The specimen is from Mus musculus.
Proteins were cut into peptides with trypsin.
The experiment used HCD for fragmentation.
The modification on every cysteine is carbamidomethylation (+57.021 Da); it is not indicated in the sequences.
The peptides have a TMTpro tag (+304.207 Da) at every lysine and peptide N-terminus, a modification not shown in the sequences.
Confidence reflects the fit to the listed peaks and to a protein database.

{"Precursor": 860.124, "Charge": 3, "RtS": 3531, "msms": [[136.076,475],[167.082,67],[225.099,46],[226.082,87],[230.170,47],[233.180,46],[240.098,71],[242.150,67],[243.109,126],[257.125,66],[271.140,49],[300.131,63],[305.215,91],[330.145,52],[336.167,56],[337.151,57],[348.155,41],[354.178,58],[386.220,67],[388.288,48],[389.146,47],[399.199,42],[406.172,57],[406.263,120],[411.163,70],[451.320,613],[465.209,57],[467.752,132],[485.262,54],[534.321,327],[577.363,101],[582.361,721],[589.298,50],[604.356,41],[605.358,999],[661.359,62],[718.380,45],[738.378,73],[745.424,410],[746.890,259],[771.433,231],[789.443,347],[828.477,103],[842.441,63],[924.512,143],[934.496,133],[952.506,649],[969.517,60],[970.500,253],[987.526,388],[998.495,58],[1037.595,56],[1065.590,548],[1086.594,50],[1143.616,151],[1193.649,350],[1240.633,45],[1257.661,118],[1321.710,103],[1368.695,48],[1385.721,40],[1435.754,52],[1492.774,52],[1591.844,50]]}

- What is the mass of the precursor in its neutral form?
  2577.350 Da, where the mass equals 3 times (m/z − 1.00728).

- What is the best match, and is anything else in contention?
  TQAPSYLQQNGVQNYMK - confident

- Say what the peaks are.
  y1 = 451.320, y2 = 582.361, y3 = 745.424, y5 = 987.526, y6 = 1086.594, y7 = 1143.616, y8 = 1257.661, y9 = 1385.721, b1 = 406.263, b2 = 534.321, b3 = 605.358, b5 = 789.443, b6 = 952.506, b7 = 1065.590, b8 = 1193.649, b9 = 1321.710, b10 = 1435.754, b11 = 1492.774, b12 = 1591.844, y4-NH3 = 842.441, y5-NH3 = 970.500, y8-NH3 = 1240.633, y9-NH3 = 1368.695, b5-H2O = 771.433, b6-H2O = 934.496, a3 = 577.363, a6 = 924.512, a7 = 1037.595, internal-LQ = 242.150, internal-QN = 243.109, internal-QQ = 257.125, internal-NGV = 271.140, internal-QNG = 300.131, internal-PSY-H2O = 330.145, internal-PSY = 348.155, internal-QNGV = 399.199, internal-QNY = 406.172, internal-PSYLQ = 589.298, imm Y = 136.076, cleaved tag = 305.215

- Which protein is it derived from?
  Cullin-5 (Cul5, Q9D5V5), residues 216 to 232.